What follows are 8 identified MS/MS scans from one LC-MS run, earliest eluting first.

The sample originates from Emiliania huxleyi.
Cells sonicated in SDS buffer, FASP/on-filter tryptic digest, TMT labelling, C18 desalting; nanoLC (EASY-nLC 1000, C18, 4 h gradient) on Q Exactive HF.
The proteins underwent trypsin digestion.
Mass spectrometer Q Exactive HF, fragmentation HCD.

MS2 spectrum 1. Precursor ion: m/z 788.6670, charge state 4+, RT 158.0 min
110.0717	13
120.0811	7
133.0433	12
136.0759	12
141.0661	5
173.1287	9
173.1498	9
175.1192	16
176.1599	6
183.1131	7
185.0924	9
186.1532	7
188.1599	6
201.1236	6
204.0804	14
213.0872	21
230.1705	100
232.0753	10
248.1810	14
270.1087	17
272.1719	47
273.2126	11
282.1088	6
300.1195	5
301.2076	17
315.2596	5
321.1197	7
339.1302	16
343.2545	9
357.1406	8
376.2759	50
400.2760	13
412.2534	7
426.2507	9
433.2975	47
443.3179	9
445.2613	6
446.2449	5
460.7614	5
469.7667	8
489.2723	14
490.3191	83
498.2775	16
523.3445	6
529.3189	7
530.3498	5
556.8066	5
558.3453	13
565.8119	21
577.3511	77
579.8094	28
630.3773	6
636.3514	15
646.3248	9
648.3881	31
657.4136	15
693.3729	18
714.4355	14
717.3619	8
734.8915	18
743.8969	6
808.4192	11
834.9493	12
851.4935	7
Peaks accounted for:
  376.2759 y(1)
  433.2975 y(2)
  490.3191 y(3)
  577.3511 y(4)
  648.3881 y(5)
  808.4192 y(6)
  445.2613 b(2)
  558.3453 b(3)
  657.4136 b(4)
  714.4355 b(5)
  851.4935 b(6)
  426.2507 b(6)^2
  469.7667 b(7)^2
  498.2775 b(8)^2
  579.8094 b(9)^2
  636.3514 b(10)^2
  693.3729 b(11)^2
  743.8969 b(12)^2
  630.3773 y(5)-H2O
  460.7614 b(7)-H2O^2
  489.2723 b(8)-H2O^2
  734.8915 b(12)-H2O^2
  834.9493 b(14)-H2O^2
  530.3498 a(3)
  173.1287 int(TV-CO)
  183.1131 int(TV-H2O)
  185.0924 int(SP)
  201.1236 int(TV)
  204.0804 int(C(cam)A-CO)
  213.0872 int(PD)
  232.0753 int(C(cam)A)
  270.1087 int(PDG)
  282.1088 int(SPD-H2O)
  300.1195 int(SPD)
  357.1406 int(SPDG)
  110.0717 immonium H
  133.0433 immonium C(cam)
  136.0759 immonium Y
  230.1705 cleaved tag
Possible sequences:
- (tmt)-TNLVGHSGYLNTVTVSPDGSLC(cam)ASGGK(tmt) picked at isotope +2 (prob. 99%)
Share of listed intensity explained: 74%
Organism: Emiliania huxleyi

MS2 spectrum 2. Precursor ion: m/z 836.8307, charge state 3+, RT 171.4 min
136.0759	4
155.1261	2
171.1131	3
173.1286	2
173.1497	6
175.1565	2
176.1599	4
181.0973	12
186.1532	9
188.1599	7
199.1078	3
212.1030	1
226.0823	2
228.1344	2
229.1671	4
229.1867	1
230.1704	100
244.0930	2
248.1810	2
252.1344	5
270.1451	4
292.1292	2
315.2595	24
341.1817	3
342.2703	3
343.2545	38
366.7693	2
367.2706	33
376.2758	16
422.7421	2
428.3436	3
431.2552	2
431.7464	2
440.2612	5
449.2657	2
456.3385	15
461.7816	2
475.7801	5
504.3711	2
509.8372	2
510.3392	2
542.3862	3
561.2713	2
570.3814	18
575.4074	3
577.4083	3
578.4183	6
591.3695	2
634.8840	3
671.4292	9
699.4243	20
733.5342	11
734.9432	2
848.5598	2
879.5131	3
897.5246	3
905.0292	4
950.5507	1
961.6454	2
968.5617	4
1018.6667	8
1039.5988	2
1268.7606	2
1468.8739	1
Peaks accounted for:
  376.2758 y(1)
  733.5342 y(2)
  367.2706 y(2)^2
  848.5598 y(3)
  961.6454 y(4)
  1018.6667 y(5)
  509.8372 y(5)^2
  591.3695 y(6)^2
  1268.7606 y(7)
  634.8840 y(7)^2
  1468.8739 y(9)
  734.9432 y(9)^2
  905.0292 y(13)^2
  343.2545 b(1)
  456.3385 b(2)
  570.3814 b(3)
  699.4243 b(4)
  897.5246 b(6)
  968.5617 b(7)
  1039.5988 b(8)
  879.5131 b(6)-H2O
  950.5507 b(7)-H2O
  315.2595 a(1)
  428.3436 a(2)
  542.3862 a(3)
  671.4292 a(4)
  171.1131 int(GL)
  181.0973 int(PT-H2O)
  199.1078 int(PT)
  226.0823 int(NE-H2O)
  228.1344 int(IN)
  244.0930 int(NE)
  252.1344 int(PTA-H2O)
  270.1451 int(PTA)
  341.1817 int(PTAA)
  136.0759 immonium Y
  230.1704 cleaved tag
  510.3392 y(5)^2+i
Possible sequences:
- (tmt)-IINEPTAASLSYGLDK(tmt)K(tmt) picked at isotope +1 (prob. 99%)
Share of listed intensity explained: 82%
Organism: Emiliania huxleyi

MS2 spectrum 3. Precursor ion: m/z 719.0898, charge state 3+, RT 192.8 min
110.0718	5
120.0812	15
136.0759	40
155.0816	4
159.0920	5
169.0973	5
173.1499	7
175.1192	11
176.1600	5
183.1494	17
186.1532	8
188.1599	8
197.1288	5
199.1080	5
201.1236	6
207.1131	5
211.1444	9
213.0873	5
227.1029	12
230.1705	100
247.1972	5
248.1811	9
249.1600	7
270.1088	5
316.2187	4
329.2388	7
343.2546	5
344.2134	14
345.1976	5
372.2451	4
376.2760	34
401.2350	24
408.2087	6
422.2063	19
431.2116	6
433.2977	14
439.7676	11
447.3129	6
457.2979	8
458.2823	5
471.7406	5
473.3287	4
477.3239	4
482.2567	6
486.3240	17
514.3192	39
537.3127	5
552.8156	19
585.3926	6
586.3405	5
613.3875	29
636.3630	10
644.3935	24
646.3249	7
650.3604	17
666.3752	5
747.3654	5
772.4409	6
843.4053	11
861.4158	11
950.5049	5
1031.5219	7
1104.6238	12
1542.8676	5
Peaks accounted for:
  376.2760 y(1)
  433.2977 y(2)
  644.3935 y(4)
  1104.6238 y(8)
  552.8156 y(8)^2
  1542.8676 y(12)
  344.2134 b(1)
  401.2350 b(2)
  514.3192 b(3)
  613.3875 b(4)
  316.2187 a(1)
  486.3240 a(3)
  585.3926 a(4)
  230.1705 cleaved tag
Possible sequences:
- (tmt)-NGLVPIVEPEIVPNGK(tmt) + a sodium ion in place of a proton (+21.982 Da) (site open) (prob. 90%)
Organism: Emiliania huxleyi

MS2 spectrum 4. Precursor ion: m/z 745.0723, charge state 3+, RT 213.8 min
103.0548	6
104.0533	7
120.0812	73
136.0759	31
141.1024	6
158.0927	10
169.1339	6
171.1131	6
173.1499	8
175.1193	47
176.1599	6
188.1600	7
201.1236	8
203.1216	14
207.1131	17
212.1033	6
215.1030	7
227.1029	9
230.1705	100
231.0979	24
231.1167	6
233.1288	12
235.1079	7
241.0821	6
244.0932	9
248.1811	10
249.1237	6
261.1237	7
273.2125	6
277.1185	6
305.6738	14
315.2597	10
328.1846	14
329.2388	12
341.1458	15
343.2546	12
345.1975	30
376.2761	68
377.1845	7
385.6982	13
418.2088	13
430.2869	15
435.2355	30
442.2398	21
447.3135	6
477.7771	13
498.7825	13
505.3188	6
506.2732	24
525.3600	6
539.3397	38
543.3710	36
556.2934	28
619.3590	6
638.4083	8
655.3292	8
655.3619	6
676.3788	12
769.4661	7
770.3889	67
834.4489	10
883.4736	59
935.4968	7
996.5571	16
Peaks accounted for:
  175.1193 y(1)
  435.2355 y(3)
  506.2732 y(4)
  619.3590 y(5)
  676.3788 y(6)
  834.4489 y(8)
  935.4968 y(9)
  345.1975 b(1)
  556.2934 b(3)
  655.3619 b(4)
  770.3889 b(5)
  883.4736 b(6)
  996.5571 b(7)
  158.0927 y(1)-NH3
  418.2088 y(3)-NH3
  328.1846 int(VDL)
  104.0533 immonium M
  136.0759 immonium Y
  230.1705 cleaved tag
Possible sequences:
- (tmt)-DPNVDLIMVATGTGIAPYR picked at isotope +1 (prob. 99%)
Share of listed intensity explained: 46%

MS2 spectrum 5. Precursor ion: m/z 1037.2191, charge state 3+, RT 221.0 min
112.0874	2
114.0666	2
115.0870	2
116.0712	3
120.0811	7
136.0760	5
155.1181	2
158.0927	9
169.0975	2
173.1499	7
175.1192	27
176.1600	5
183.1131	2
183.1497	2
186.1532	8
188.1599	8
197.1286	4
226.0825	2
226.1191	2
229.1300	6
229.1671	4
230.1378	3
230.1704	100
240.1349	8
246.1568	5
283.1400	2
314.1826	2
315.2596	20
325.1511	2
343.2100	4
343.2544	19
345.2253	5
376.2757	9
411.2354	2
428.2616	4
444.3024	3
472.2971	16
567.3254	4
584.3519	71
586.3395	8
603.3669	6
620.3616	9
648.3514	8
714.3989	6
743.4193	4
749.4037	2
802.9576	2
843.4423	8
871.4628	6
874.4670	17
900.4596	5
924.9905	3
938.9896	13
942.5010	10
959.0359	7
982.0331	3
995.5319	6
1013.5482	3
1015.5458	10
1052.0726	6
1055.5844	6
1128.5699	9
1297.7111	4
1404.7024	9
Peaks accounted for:
  175.1192 y(1)
  246.1568 y(2)
  345.2253 y(3)
  648.3514 y(6)
  343.2544 b(1)
  472.2971 b(2)
  586.3395 b(3)
  714.3989 b(4)
  843.4423 b(5)
  900.4596 b(6)
  1013.5482 b(7)
  1128.5699 b(8)
  743.4193 b(9)^2
  874.4670 b(11)^2
  938.9896 b(12)^2
  995.5319 b(13)^2
  1052.0726 b(14)^2
  158.0927 y(1)-NH3
  229.1300 y(2)-NH3
  428.2616 y(4)-CH4SO
  584.3519 y(6)-CH4SO
  871.4628 y(9)-CH4SO
  942.5010 y(10)-CH4SO
  1055.5844 y(11)-CH4SO
  1297.7111 y(13)-CH4SO
  982.0331 y(16)-H2O^2
  315.2596 a(1)
  444.3024 a(2)
  1015.5458 parent-CH4SO^3
  620.3616 int(DK(tmt)F)
  749.4037 int(K(tmt)FDE)
  112.0874 immonium R-NH3
  120.0811 immonium F
  230.1704 cleaved tag
Possible sequences:
- (tmt)-IENQEGLDK(tmt)FDEILAATDGVM(ox)VAR picked at isotope +1 (prob. 99%)
Share of listed intensity explained: 78%

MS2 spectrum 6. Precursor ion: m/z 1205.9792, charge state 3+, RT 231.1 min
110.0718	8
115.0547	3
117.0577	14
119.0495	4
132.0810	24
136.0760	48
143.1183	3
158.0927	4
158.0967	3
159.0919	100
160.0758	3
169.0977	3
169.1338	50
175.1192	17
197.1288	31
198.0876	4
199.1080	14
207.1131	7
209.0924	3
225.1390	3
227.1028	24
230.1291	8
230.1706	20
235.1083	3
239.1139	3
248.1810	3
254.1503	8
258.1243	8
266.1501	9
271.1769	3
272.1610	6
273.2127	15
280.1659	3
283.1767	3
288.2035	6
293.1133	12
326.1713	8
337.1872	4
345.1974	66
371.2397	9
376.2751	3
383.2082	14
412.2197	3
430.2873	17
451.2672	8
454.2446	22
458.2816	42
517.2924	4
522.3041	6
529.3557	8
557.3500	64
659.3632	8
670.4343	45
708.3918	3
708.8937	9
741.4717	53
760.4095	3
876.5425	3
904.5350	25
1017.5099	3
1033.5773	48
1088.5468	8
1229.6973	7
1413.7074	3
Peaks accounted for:
  175.1192 y(1)
  288.2035 y(2)
  451.2672 y(3)
  522.3041 y(4)
  659.3632 y(5)
  760.4095 y(6)
  1017.5099 y(8)
  1088.5468 y(9)
  1413.7074 y(12)
  345.1974 b(1)
  458.2816 b(2)
  557.3500 b(3)
  670.4343 b(4)
  741.4717 b(5)
  904.5350 b(6)
  1033.5773 b(7)
  1229.6973 b(9)
  158.0927 y(1)-NH3
  271.1769 y(2)-NH3
  430.2873 a(2)
  529.3557 a(3)
  876.5425 a(6)
  169.1338 int(PV-CO)
  197.1288 int(PV)
  199.1080 int(TP)
  207.1131 int(AY-CO)
  209.0924 int(EP-H2O)
  227.1028 int(EP)
  230.1291 int(WA-CO)
  235.1083 int(AY)
  239.1139 int(TH)
  254.1503 int(IGT-H2O)
  258.1243 int(WA)
  272.1610 int(IGT)
  293.1133 int(YE)
  326.1713 int(EPV)
  383.2082 int(PVW)
  454.2446 int(PVWA)
  110.0718 immonium H
  136.0760 immonium Y
  159.0919 immonium W
  230.1706 cleaved tag
Possible sequences:
- (tmt)-DIVIAYEPVWAIGTGLTATPEVAQETHAYIR picked at isotope +2 (prob. 99%)
Share of listed intensity explained: 86%
Organism: Emiliania huxleyi

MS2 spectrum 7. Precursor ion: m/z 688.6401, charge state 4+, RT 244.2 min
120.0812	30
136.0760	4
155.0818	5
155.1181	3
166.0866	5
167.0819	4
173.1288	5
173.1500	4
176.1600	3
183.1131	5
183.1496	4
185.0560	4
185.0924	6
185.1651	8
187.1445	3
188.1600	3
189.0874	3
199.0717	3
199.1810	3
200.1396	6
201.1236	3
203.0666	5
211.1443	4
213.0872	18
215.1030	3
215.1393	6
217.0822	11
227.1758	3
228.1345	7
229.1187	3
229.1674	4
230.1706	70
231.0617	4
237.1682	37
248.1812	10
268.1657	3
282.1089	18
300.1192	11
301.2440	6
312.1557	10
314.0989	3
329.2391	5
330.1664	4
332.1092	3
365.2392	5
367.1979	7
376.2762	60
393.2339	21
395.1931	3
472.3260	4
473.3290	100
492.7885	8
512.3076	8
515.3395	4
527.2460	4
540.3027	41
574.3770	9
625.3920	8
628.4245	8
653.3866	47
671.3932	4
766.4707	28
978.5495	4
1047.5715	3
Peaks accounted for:
  376.2762 y(1)
  473.3290 y(2)
  237.1682 y(2)^2
  574.3770 y(3)
  393.2339 b(1)
  540.3027 b(2)
  653.3866 b(3)
  766.4707 b(4)
  978.5495 b(6)
  671.3932 y(4)-H2O
  1047.5715 b(7)-H2O
  365.2392 a(1)
  512.3076 a(2)
  625.3920 a(3)
  173.1288 int(SL-CO)
  183.1131 int(SL-H2O)
  183.1496 int(LP-CO)
  185.0560 int(DS-H2O)
  185.0924 int(PD-CO)
  187.1445 int(TL-CO)
  189.0874 int(DT-CO)
  199.0717 int(DT-H2O)
  199.1810 int(IL-CO)
  200.1396 int(LN-CO)
  201.1236 int(SL)
  203.0666 int(DS)
  211.1443 int(LP)
  213.0872 int(PD)
  215.1030 int(VD)
  215.1393 int(TL)
  217.0822 int(DT)
  227.1758 int(IL)
  228.1345 int(LN)
  229.1187 int(LD)
  231.0617 int(DD)
  282.1089 int(PDS-H2O)
  300.1192 int(PDS)
  312.1557 int(LDT-H2O)
  314.0989 int(DDT-H2O)
  330.1664 int(LDT)
  332.1092 int(DDT)
  527.2460 int(PDSLN)
  120.0812 immonium F
  136.0760 immonium Y
  230.1706 cleaved tag
Possible sequences:
- (tmt)-YFILPDSLNLDTLLVDDTPK(tmt) picked at isotope +1 (prob. 90%)
Share of listed intensity explained: 87%

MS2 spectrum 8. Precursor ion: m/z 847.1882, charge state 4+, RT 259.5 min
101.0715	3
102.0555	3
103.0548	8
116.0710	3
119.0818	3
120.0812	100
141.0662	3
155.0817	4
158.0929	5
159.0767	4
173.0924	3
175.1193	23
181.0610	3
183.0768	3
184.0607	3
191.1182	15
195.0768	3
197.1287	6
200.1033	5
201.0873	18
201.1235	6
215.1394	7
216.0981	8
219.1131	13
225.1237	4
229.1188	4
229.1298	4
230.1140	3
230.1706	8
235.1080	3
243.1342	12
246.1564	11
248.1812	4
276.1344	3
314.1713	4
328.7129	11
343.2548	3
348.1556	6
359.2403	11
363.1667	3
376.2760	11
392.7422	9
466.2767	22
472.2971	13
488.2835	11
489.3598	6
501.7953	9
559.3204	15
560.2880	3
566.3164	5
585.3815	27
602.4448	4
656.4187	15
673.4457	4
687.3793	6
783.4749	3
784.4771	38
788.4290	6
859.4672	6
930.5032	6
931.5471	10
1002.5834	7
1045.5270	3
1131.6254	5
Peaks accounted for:
  175.1193 y(1)
  246.1564 y(2)
  359.2403 y(3)
  488.2835 y(4)
  559.3204 y(5)
  687.3793 y(6)
  788.4290 y(7)
  859.4672 y(8)
  930.5032 y(9)
  1045.5270 y(10)
  343.2548 b(1)
  472.2971 b(2)
  585.3815 b(3)
  656.4187 b(4)
  784.4771 b(5)
  931.5471 b(6)
  1002.5834 b(7)
  1131.6254 b(8)
  158.0929 y(1)-NH3
  229.1298 y(2)-NH3
  141.0662 int(AS-H2O)
  155.0817 int(AT-H2O)
  159.0767 int(AS)
  173.0924 int(AT)
  183.0768 int(AE-H2O)
  191.1182 int(FA-CO)
  200.1033 int(AQ)
  201.0873 int(AE)
  201.1235 int(DL-CO)
  215.1394 int(EL-CO)
  216.0981 int(SQ)
  219.1131 int(FA)
  225.1237 int(EL-H2O)
  229.1188 int(DL)
  230.1140 int(TQ)
  235.1080 int(FS)
  243.1342 int(EL)
  276.1344 int(QF)
  314.1713 int(ELA)
  348.1556 int(FAE)
  363.1667 int(FSQ)
  101.0715 immonium Q
  102.0555 immonium E
  120.0812 immonium F
  230.1706 cleaved tag
Possible sequences:
- (tmt)-LELAQFAELEAFSQFASDLDAATQAELAR picked at isotope +1 (prob. 99%)
Share of listed intensity explained: 80%
Organism: Emiliania huxleyi